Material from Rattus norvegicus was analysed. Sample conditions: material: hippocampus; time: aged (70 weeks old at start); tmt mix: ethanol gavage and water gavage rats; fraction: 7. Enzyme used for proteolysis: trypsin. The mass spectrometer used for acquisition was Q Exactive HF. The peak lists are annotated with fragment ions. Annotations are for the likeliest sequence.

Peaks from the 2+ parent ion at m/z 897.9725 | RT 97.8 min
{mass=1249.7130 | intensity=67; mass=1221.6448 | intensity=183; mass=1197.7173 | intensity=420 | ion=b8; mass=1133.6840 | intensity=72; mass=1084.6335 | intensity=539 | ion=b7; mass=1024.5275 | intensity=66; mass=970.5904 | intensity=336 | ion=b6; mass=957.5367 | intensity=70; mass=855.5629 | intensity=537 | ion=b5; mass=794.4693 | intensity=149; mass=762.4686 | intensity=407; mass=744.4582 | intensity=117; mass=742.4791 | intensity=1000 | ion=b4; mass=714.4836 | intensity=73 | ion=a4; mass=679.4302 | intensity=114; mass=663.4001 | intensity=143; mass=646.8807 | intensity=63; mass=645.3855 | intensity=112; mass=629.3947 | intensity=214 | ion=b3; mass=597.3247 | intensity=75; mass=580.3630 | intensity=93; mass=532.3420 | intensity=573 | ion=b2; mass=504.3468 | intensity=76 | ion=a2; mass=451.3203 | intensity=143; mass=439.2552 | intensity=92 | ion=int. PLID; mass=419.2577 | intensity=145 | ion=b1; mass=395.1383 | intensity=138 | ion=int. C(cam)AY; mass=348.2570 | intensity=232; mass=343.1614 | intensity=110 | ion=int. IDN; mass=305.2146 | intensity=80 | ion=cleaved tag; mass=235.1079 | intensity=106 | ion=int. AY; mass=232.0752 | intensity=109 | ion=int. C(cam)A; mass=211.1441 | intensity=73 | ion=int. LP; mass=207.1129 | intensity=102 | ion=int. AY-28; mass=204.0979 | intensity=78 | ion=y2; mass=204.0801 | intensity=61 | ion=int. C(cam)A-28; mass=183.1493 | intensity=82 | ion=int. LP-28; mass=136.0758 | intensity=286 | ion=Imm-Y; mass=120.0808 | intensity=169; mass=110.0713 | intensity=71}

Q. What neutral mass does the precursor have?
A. Evaluating 2 × (m/z − 1.00728) gives 1793.930 Da.

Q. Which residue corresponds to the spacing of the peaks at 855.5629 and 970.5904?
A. The difference is 115.0275, which corresponds to aspartate (D), residue mass 115.0269.

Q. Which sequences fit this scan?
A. (tmtpro)-NLPLIDNIC(cam)AYAN - 99%

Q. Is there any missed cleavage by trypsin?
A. It has none.

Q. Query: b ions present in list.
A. b1, b2, b3, b4, b5, b6, b7 and b8.